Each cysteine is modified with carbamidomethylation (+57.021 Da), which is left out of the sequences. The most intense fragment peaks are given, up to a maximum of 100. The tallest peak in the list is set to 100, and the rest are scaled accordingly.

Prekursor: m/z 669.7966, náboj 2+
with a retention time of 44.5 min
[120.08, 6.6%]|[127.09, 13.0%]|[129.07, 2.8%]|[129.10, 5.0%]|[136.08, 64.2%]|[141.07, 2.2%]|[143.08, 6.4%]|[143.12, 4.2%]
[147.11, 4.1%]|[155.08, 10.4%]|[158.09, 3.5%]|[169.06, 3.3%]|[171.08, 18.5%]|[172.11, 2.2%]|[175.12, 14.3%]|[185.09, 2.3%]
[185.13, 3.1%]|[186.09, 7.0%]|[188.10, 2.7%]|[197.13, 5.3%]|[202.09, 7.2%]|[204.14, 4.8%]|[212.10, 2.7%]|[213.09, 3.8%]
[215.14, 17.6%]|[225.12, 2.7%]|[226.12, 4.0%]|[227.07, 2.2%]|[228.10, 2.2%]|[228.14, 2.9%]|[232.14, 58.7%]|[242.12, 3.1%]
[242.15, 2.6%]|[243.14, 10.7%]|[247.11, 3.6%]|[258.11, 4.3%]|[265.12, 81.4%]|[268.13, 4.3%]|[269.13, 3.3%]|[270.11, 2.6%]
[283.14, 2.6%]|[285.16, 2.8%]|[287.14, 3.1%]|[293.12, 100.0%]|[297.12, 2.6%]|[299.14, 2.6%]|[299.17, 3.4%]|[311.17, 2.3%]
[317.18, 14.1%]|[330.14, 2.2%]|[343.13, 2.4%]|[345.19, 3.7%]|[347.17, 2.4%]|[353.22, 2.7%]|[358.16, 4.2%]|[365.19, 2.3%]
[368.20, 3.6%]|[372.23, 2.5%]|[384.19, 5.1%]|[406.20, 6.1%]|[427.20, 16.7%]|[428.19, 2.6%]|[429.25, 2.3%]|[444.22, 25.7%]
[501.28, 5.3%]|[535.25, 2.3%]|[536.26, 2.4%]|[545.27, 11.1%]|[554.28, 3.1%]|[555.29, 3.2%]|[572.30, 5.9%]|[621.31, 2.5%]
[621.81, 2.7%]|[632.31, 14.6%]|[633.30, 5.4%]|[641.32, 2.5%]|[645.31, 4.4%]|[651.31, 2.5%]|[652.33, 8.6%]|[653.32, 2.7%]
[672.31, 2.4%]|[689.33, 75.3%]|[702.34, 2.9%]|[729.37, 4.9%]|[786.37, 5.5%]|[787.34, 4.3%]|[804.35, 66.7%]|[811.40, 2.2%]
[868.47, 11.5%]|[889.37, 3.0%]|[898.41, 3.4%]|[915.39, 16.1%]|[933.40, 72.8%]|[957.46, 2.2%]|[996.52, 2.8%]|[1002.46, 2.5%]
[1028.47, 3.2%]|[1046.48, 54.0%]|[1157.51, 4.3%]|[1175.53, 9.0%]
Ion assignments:
y1 175.12
y2 232.14
y3 347.17
y4 444.22
y5 545.27
y6 632.31
y7 689.33
y8 804.35
y9 933.40
y10 1046.48
y11 1175.53
b2 293.12
b3 406.20
b4 535.25
y1-NH3 158.09
y3-NH3 330.14
y4-NH3 427.20
y9-H2O 915.39
y10-H2O 1028.47
y11-H2O 1157.51
a2 265.12
int. PN[+0.9840]-CO 185.09
int. PN[+0.9840] 213.09
int. EI-CO 215.14
int. EI-H2O 225.12
int. EI 243.14
int. PN[+0.9840]G 270.11
int. IED 358.16
Imm-Y 136.08
Possible sequences:
* YEIEDGSTPN[+0.9840]GR | 99%
Mods: deamidation on N10; Precursor error: +3.8 ppm; Bonds covered: 11 of 11; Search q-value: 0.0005; Species: Homo sapiens; Observed mass: 1337.579 Da; Residues whose order the peaks leave open: none

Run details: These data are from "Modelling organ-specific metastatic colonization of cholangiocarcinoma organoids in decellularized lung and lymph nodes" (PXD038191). The sample originates from Homo sapiens. Experimental condition: material: decellularized lung tissue. Protease used: trypsin. Run on Orbitrap Fusion Lumos, fragmented with HCD.